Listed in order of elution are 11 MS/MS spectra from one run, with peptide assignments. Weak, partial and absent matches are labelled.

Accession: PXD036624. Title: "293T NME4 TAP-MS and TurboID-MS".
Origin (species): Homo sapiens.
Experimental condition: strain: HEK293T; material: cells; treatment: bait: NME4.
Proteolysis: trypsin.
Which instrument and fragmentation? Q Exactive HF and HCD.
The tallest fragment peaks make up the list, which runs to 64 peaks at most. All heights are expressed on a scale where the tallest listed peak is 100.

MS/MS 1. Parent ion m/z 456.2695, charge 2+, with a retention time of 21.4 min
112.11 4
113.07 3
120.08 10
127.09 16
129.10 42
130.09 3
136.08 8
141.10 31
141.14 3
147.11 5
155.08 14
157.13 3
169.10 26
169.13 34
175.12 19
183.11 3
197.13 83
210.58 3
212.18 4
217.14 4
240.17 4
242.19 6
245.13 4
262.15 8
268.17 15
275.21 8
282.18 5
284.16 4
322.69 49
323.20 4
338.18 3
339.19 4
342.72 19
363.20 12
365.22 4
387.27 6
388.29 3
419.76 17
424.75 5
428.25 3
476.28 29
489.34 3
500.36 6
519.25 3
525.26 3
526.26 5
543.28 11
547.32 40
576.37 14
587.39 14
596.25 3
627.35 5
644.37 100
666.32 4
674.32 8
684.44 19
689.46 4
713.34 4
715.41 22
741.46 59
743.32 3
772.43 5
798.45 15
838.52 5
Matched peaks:
m/z 175.12: y1
m/z 262.15: y2
m/z 363.20: y3
m/z 476.28: y4
m/z 547.32: y5
m/z 644.37: y6
m/z 322.69: y6^2+
m/z 715.41: y7
m/z 772.43: y8
m/z 197.13: b2
m/z 268.17: b3
m/z 365.22: b4
m/z 245.13: y2-NH3
m/z 627.35: y6-NH3
m/z 112.11: a1
m/z 169.13: a2
m/z 240.17: a3
m/z 141.10: internal AP-CO
m/z 169.10: internal AP
m/z 282.18: internal PAL
Best match: [Delta:H(2)C(2)]-LGAPALTSR (0.80)

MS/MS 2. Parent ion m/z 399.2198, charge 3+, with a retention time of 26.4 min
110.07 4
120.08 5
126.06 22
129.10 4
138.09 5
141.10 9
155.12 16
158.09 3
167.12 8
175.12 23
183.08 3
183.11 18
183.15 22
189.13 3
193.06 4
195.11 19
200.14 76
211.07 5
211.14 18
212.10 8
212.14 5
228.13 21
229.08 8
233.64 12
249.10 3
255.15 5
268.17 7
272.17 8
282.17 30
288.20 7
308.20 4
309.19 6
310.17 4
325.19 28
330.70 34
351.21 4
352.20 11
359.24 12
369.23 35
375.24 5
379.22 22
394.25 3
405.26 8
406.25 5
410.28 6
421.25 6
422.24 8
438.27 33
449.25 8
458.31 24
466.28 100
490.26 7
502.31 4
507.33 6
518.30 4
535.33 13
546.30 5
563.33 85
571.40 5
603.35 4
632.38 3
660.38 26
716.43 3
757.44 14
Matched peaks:
m/z 175.12: y1
m/z 288.20: y2
m/z 375.24: y3
m/z 603.35: y5
m/z 716.43: y6
m/z 158.09: y1-NH3
m/z 110.07: immonium H
Best match: NVEHIIDSLR (0.90)

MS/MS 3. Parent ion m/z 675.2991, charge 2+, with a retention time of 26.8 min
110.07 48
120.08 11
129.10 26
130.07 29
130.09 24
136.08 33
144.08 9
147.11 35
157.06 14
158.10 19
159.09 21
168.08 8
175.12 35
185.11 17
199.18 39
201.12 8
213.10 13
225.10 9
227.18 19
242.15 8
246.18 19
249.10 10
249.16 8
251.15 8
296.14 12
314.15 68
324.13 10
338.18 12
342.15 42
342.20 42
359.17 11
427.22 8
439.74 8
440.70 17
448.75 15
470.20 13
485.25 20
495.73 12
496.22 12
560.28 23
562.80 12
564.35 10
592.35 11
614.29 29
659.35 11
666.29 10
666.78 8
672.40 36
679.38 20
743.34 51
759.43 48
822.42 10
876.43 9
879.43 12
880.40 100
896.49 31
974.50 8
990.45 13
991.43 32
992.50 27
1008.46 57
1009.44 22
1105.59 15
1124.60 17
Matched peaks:
m/z 175.12: y1
m/z 338.18: y2
m/z 485.25: y3
m/z 614.29: y4
m/z 743.34: y5
m/z 880.40: y6
m/z 440.70: y6^2+
m/z 1008.46: y7
m/z 342.15: b2
m/z 470.20: b3
m/z 990.45: y7-H2O
m/z 991.43: y7-NH3
m/z 495.73: y7-H2O^2+
m/z 496.22: y7-NH3^2+
m/z 324.13: b2-H2O
m/z 314.15: a2
m/z 666.29: precursor-H2O^2+
m/z 110.07: immonium H
m/z 120.08: immonium F
m/z 136.08: immonium Y
m/z 159.09: immonium W
Best match: [Delta:H(2)C(2)]-EWQHEEFYR (0.85)

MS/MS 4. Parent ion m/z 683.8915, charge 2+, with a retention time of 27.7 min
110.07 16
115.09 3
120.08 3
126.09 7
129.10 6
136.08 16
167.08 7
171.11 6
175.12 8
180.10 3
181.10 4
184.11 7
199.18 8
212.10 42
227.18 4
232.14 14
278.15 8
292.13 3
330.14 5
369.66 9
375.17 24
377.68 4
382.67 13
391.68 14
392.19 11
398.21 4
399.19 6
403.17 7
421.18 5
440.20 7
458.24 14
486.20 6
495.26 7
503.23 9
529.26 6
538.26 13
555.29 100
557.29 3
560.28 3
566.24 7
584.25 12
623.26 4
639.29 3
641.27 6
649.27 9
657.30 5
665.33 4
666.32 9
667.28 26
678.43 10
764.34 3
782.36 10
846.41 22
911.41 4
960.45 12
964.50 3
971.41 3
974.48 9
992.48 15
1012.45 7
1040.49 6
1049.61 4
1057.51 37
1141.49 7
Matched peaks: no assignments
Best match: no peptide assigned

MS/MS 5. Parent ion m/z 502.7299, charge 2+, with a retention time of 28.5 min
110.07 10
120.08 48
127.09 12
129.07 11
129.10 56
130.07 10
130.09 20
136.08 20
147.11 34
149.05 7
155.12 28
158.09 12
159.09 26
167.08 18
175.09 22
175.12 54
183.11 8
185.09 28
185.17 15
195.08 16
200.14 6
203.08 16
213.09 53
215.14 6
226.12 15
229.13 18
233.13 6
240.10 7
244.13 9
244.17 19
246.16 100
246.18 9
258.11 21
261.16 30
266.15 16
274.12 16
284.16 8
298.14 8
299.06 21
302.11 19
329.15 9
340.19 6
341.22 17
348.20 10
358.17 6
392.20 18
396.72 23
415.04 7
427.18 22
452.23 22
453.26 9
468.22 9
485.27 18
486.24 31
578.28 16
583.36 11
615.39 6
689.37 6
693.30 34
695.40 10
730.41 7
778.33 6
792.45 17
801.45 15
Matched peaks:
m/z 147.11: y1
m/z 261.16: y2
m/z 392.20: y3
m/z 578.28: y4
m/z 693.30: y5
m/z 213.09: b2
m/z 427.18: b4
m/z 129.10: y1-H2O
m/z 130.09: y1-NH3
m/z 244.13: y2-NH3
m/z 195.08: b2-H2O
m/z 185.09: a2
m/z 284.16: a3
m/z 159.09: immonium W
Best match: [Delta:H(2)C(2)]-EGVDWMNK (0.85)

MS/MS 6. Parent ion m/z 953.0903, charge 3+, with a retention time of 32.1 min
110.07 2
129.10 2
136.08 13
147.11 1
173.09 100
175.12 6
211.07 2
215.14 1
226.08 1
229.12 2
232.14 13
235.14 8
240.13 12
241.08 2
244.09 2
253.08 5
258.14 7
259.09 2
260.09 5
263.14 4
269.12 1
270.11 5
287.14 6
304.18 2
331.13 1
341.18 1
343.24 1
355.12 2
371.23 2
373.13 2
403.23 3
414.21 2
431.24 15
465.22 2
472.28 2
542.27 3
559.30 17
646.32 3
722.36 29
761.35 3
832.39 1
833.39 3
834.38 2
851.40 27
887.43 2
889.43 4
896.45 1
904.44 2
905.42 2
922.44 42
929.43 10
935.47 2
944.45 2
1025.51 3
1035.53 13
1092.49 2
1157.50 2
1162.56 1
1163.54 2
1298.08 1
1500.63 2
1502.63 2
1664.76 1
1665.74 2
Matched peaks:
m/z 147.11: y1
m/z 403.23: y4
m/z 646.32: y7
m/z 761.35: y8
m/z 832.39: y9
m/z 929.43: y10
m/z 465.22: y10^2+
m/z 1092.49: y11
m/z 1163.54: y12
m/z 1664.76: y17
m/z 1298.08: y25^2+
m/z 263.14: b2
m/z 129.10: y1-H2O
m/z 258.14: y2-NH3
m/z 235.14: a2
m/z 110.07: immonium H
m/z 136.08: immonium Y
Best match: VYYDGTVEQ[Deamidated]HPFGEAAYPADGADAGQK (0.70)

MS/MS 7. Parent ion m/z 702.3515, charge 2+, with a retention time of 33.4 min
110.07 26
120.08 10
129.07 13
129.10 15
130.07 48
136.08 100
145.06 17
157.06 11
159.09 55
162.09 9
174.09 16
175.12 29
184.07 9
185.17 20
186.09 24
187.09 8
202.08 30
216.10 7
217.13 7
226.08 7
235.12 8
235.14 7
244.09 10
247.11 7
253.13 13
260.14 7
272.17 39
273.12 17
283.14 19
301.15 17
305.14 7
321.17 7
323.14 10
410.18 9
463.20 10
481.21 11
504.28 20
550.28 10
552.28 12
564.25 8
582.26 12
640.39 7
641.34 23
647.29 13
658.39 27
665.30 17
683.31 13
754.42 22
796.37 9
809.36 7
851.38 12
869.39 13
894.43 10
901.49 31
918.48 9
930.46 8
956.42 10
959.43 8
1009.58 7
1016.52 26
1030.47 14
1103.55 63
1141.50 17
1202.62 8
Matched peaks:
m/z 175.12: y1
m/z 504.28: y4
m/z 641.34: y5
m/z 754.42: y6
m/z 901.49: y7
m/z 1016.52: y8
m/z 1103.55: y9
m/z 552.28: y9^2+
m/z 1202.62: y10
m/z 202.08: b2
m/z 301.15: b3
m/z 184.07: b2-H2O
m/z 283.14: b3-H2O
m/z 174.09: a2
m/z 110.07: immonium H
m/z 120.08: immonium F
Best match: NSVSN[Deamidated]FLHSLER (0.99)

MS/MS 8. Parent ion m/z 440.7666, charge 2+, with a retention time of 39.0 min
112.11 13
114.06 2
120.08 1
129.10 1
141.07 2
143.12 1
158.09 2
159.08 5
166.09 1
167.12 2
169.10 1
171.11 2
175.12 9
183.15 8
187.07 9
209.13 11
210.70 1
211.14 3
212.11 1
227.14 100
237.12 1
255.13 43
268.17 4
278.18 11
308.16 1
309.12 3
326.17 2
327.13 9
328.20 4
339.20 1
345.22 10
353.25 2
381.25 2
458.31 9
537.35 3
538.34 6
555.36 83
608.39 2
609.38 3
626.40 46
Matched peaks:
m/z 175.12: y1
m/z 345.22: y3
m/z 458.31: y4
m/z 555.36: y5
m/z 278.18: y5^2+
m/z 626.40: y6
m/z 255.13: b2
m/z 326.17: b3
m/z 158.09: y1-NH3
m/z 328.20: y3-NH3
m/z 538.34: y5-NH3
m/z 609.38: y6-NH3
m/z 237.12: b2-H2O
m/z 308.16: b3-H2O
m/z 114.06: a1
m/z 227.14: a2
m/z 143.12: internal IG-CO
m/z 169.10: internal AP
m/z 171.11: internal IG
m/z 183.15: internal PI-CO
m/z 211.14: internal PI
m/z 268.17: internal PIG
m/z 339.20: internal APIG
m/z 381.25: internal PIGI
Best match: [Delta:H(2)C(2)]-DLAPIGIR (0.70)

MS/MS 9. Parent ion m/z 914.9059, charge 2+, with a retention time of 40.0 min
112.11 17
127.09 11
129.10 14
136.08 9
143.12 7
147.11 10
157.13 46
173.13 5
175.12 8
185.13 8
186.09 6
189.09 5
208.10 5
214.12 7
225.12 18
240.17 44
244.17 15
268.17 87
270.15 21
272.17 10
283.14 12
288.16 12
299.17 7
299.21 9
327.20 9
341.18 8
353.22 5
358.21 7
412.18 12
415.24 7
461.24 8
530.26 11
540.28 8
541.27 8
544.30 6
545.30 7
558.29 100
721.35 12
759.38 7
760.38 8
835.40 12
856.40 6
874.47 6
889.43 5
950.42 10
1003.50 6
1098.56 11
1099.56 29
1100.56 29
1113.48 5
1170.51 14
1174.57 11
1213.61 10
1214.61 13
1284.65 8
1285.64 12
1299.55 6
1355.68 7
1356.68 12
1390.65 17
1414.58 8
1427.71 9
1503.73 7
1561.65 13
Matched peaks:
m/z 147.11: y1
m/z 461.24: y4
m/z 558.29: y5
m/z 721.35: y6
m/z 835.40: y7
m/z 950.42: y8
m/z 1113.48: y9
m/z 1170.51: y10
m/z 1299.55: y11
m/z 1414.58: y12
m/z 1561.65: y13
m/z 268.17: b2
m/z 415.24: b3
m/z 530.26: b4
m/z 129.10: y1-H2O
m/z 540.28: y5-H2O
m/z 541.27: y5-NH3
m/z 112.11: a1
m/z 240.17: a2
m/z 186.09: internal GQ
m/z 283.14: internal PGQ
m/z 136.08: immonium Y
Best match: [Delta:H(2)C(2)]-IQFDEGYDNYPGQEK (0.85)

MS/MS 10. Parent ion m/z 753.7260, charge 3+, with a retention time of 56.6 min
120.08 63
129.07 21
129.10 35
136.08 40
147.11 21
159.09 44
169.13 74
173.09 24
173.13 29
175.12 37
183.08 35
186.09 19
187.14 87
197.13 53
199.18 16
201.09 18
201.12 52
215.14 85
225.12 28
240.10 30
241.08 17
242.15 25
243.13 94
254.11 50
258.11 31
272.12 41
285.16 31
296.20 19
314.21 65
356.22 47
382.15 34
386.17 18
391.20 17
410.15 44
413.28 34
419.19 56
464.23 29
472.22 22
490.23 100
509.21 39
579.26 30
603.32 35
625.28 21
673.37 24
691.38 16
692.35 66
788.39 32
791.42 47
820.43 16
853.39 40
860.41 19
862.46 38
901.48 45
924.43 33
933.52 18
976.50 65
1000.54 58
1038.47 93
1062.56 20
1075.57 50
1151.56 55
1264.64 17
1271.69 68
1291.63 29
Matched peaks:
m/z 147.11: y1
m/z 579.26: y5
m/z 692.35: y6
m/z 791.42: y7
m/z 862.46: y8
m/z 976.50: y9
m/z 1075.57: y10
m/z 1271.69: y12
m/z 201.09: b2
m/z 272.12: b3
m/z 419.19: b4
m/z 490.23: b5
m/z 603.32: b6
m/z 860.41: b8
m/z 129.10: y1-H2O
m/z 183.08: b2-H2O
m/z 254.11: b3-H2O
m/z 472.22: b5-H2O
m/z 173.09: a2
m/z 391.20: a4
m/z 285.16: internal VNA
m/z 296.20: internal PVV
m/z 386.17: internal QEQ
m/z 120.08: immonium F
Best match: [Acetyl]-ASAFALQEQPVVNAVIDDTTK (0.85)

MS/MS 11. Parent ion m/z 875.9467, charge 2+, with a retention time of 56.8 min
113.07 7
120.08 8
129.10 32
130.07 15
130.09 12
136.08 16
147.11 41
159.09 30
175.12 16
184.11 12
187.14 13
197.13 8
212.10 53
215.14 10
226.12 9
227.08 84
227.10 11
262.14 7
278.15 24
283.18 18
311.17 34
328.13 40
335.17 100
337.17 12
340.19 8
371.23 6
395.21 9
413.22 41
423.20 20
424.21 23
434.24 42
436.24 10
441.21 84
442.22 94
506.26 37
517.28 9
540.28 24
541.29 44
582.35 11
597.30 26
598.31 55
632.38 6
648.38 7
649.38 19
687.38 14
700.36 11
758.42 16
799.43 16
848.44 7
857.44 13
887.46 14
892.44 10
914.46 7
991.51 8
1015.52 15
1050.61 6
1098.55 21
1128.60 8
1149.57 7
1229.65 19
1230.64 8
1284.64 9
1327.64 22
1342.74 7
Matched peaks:
m/z 147.11: y1
m/z 262.14: y2
m/z 1327.64: y11
m/z 212.10: b2
m/z 311.17: b3
m/z 129.10: y1-H2O
m/z 130.09: y1-NH3
m/z 113.07: a1
m/z 184.11: a2
m/z 283.18: a3
m/z 120.08: immonium F
m/z 136.08: immonium Y
Best match: [Delta:H(2)C(2)]-NAVIPQYQALFSMDK (0.40)